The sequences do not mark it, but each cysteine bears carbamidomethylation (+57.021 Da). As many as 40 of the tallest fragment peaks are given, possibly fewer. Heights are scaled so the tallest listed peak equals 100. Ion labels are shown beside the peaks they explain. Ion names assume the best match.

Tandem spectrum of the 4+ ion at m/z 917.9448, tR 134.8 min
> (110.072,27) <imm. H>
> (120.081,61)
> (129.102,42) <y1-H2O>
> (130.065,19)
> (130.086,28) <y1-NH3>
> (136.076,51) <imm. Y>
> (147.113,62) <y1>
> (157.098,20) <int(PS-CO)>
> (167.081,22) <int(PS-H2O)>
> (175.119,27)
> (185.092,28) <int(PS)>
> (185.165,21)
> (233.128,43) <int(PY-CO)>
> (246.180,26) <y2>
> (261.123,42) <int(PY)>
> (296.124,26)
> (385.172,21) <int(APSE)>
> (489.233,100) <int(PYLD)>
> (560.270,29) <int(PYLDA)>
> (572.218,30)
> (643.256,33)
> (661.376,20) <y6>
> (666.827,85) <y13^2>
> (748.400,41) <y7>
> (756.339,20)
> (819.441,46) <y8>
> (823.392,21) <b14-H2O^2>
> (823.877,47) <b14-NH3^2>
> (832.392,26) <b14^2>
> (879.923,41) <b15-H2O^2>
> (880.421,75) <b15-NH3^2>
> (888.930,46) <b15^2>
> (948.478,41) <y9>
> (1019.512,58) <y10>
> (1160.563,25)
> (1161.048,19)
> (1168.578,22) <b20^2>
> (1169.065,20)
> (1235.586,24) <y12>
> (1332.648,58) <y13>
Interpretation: QHNDECKHLLSLMGIPYLDAPSEAEASCAALVK selected as M+1
Probability correct: 90%
Mods: only the fixed ones | Monoisotopic mass: 3666.7480 Da | Species: Homo sapiens | Neutral mass: 3667.750 Da (M+1 peak) | Residues whose order the peaks leave open: Q1-G14, P16-A20, S22-E23, C28-L31

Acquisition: The sample originates from Homo sapiens. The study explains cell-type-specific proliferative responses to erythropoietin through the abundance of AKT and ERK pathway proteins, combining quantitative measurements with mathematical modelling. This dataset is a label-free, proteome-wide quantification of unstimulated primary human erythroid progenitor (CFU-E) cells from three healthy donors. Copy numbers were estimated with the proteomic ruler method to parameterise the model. Experimental condition: strain: primary erythroid progenitor (CFU-E) cells; material: whole cell lysate; clinical group: healthy donor; treatment: unstimulated, growth factor deprived; method: label-free LC-MS/MS, Q Exactive. The protease here was trypsin. The data were collected using HCD fragmentation.